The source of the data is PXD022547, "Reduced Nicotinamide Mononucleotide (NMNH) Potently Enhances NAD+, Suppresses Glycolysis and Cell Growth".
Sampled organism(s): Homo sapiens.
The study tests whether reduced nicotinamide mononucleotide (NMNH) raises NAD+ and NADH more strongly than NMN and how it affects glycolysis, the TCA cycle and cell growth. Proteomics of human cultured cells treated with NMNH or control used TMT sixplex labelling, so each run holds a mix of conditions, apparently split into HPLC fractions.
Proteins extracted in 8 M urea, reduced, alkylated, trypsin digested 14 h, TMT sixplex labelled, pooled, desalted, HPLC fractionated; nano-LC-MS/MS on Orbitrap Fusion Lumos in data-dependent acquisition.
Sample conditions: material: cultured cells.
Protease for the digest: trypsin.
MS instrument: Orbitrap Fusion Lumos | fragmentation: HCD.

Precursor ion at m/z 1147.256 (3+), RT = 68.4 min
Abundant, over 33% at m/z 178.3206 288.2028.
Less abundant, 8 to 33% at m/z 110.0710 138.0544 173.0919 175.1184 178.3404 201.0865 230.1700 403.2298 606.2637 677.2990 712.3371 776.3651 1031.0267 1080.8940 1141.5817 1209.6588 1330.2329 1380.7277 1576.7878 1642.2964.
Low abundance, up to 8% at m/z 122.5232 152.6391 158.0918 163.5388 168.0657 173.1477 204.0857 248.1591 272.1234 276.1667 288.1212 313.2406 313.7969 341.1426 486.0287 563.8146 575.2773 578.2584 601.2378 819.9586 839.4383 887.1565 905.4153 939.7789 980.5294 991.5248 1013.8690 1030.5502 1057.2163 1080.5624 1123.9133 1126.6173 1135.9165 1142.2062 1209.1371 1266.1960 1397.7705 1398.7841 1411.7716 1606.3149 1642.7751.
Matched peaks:
| m/z | ion |
|---|---|
| 110.0710 | imm(H) |
| 158.0918 | y_1-NH3 |
| 173.0919 | a_2 |
| 175.1184 | y_1 |
| 201.0865 | b_2 |
| 230.1700 | cleaved tag |
| 272.1234 | b_3 |
| 288.1212 | internal AES |
| 288.2028 | y_2 |
| 403.2298 | y_3 |
| 563.8146 | y_8^2+ |
| 575.2773 | y_5 |
| 712.3371 | y_6 |
| 819.9586 | y_13^2+ |
| 1080.5624 | y_24^3+ |
| 1080.8940 | y_24^3+ 13C |
| 1126.6173 | y_8 |
| 1141.5817 | prec-NH3^3+ |
| 1397.7705 | y_11 |
| 1398.7841 | y_11 13C |
| 1576.7878 | b_24^2+ |
Interpretation: AEAESMYQIK[TMT6plex]YEELQSLAGK[TMT6plex]HGDDLR (confidence 90%)
Monoisotopic mass: 3438.7495 Da
Cleavages seen: 10 of 25
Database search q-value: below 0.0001
From protein: Keratin, type II cytoskeletal 8 (KRT8, P05787)
Precursor neutral mass: 3438.746 Da